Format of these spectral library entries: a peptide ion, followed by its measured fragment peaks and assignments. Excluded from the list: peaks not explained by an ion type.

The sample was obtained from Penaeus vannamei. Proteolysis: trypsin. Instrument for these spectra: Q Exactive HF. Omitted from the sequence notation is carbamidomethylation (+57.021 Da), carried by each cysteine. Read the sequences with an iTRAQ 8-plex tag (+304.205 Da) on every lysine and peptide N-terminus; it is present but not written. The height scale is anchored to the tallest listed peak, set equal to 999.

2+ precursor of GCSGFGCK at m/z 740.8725
133.04 <288> C(cam) immonium
362.23 <999> b1+
451.31 <920> y1+
494.26 <320> a2+
522.26 <534> b2+
609.29 <310> b3+
666.31 <568> b4+
668.36 <472> y3+
785.38 <456> a5+
813.38 <660> b5+
815.44 <245> y4+
870.40 <482> b6+
872.46 <264> y5+
959.48 <458> y6+
1002.44 <260> a7+
1030.43 <430> b7+
Posterior probability: 99%

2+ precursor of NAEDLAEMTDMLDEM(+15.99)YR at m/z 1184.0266
136.08 <214> Y immonium
175.12 <177> y1+
338.18 <61> y2+
391.26 <58> a1+
419.25 <577> b1+
421.22 <104> y3-CH4SO+
462.30 <91> a2+
485.22 <59> y3+
490.29 <230> b2+
550.26 <364> y4-CH4SO+
614.26 <180> y4+
619.33 <216> b3+
734.36 <592> b4+
847.45 <212> b5+
909.41 <288> y7-CH4SO+
918.48 <170> b6+
973.41 <113> y7+
1047.53 <202> b7+
1125.49 <78> y9-CH4SO+
1152.03 <999> precursor-CH4SO++
1178.58 <80> b8+
1256.53 <117> y10-CH4SO+
1385.57 <95> y11-CH4SO+
1394.65 <134> b10+
1456.61 <102> y12-CH4SO+
1569.70 <140> y13-CH4SO+
1753.79 <58> b13+
1884.79 <65> y16-CH4SO+
Posterior probability: 99%